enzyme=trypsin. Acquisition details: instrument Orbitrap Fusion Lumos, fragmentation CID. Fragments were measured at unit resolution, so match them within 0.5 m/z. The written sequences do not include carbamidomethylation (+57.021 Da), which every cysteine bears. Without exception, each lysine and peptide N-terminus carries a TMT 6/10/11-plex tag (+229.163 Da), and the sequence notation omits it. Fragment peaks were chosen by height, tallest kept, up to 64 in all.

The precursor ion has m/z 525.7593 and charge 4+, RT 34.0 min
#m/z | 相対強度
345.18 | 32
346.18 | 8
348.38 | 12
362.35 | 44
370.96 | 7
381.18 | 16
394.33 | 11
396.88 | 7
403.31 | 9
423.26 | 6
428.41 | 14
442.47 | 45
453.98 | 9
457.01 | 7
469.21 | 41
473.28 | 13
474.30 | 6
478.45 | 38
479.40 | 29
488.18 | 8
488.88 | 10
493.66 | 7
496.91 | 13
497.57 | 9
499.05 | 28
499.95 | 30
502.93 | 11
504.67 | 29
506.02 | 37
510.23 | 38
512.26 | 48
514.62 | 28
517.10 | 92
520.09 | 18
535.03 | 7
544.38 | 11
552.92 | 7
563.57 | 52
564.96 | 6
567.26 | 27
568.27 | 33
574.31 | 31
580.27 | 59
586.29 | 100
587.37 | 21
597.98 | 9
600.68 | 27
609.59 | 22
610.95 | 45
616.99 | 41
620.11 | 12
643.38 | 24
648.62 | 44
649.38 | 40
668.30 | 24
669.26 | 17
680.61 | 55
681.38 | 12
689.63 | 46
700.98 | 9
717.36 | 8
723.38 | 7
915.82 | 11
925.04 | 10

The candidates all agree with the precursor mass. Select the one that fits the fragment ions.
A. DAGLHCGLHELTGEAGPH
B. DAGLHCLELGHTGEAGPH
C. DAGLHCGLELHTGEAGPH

It's B: DAGLHCLELGHTGEAGPH.

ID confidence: 99%
Peak identities: 345.18 (b1), 362.35 (b5^2), 381.18 (y4), 403.31 (y8^2), 442.47 (b6^2), 473.28 (b3), 478.45 (b11^3), 488.18 (y10^2), 499.05 (b7^2), 510.23 (y5), 512.26 (b12^3), 552.92 (y11^2), 563.57 (b8^2), 567.26 (y6), 586.29 (b4), 587.37 (b4 isotope), 609.59 (y12^2), 620.11 (b9^2), 648.62 (b10^2), 668.30 (y7), 689.63 (y13^2), 717.36 (b11^2), 723.38 (b5)